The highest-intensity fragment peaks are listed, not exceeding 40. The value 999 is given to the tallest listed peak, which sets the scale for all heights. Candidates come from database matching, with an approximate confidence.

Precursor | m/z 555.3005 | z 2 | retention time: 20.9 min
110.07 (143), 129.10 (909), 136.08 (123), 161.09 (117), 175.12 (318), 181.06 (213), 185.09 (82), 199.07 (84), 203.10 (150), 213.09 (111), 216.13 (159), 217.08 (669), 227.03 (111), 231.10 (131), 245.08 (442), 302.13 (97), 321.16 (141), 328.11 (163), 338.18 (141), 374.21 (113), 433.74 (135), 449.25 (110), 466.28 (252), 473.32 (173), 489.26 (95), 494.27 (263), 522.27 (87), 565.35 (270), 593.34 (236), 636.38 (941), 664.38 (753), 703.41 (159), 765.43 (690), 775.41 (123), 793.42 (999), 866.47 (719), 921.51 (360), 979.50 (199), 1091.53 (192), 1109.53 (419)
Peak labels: y1 +R = 175.12 | y2 +Y = 338.18 | y4 +GV = 494.27 | y5 +V = 593.34 | y6 +A = 664.38 | y7 +E = 793.42 | y8 +K = 921.51 | y2-NH3 = 321.16 | y7-H2O = 775.41 | a2 = 161.09 | imm(Y) = 136.08
Suggested sequence: TSKEAVGVYR
ID confidence: 99%
Modifications: none
Molecular formula: C48H80N14O16
Calculated monoisotopic mass: 1108.5877 Da
Precursor error: -1.1 ppm
Share of listed intensity explained: 31%
Cleavages seen: 7 of 9
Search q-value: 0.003
Precursor neutral mass: 1108.586 Da
Likely also present: DETEAVKRY/2 at m/z 555.78, with b2 = 245.08 | y3 = 466.28 | y4 = 565.35 | y5 = 636.38 | y6 = 765.43 | y7 = 866.47

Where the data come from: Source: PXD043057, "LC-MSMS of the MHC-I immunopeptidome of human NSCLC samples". The specimen is from Homo sapiens. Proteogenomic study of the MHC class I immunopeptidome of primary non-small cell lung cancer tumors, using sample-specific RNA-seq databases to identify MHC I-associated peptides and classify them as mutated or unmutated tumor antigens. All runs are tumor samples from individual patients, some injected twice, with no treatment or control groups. Conditions of this sample: material: lung tumor tissue; clinical group: non-small cell lung carcinoma; extract: MHC class I immunoprecipitation (W6/32), eluted peptides. Which protease was used? None; the peptides were measured undigested. The measurements were made on orbitrap.